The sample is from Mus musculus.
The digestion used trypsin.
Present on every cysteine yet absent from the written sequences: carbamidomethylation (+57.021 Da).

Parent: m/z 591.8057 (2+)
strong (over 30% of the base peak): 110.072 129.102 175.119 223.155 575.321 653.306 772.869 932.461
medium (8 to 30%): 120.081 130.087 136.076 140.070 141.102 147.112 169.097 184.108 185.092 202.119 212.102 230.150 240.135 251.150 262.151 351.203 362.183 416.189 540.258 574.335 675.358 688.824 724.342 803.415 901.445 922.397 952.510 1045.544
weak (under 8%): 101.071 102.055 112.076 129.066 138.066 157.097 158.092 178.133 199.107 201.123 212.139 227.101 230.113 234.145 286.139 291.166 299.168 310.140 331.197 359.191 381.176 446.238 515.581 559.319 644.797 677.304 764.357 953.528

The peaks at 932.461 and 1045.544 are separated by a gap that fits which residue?
The interval measures 113.083 and matches leucine or isoleucine (L/I), residue mass 113.084.

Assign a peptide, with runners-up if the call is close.
1. HLEQCVQLR (secure, 99%)

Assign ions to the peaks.
101.071: imm. Q, 102.055: imm. E, 110.072: imm. H, 158.092: y1-NH3, 175.119: y1, 223.155: a2, 251.150: b2, 362.183: b3-H2O, 675.358: y5, 803.415: y6, 932.461: y7, 1045.544: y8

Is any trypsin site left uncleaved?
No missed sites.

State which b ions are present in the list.
b2.

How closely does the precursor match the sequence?
m/z (calc) = 591.8060; error = -0.6 ppm.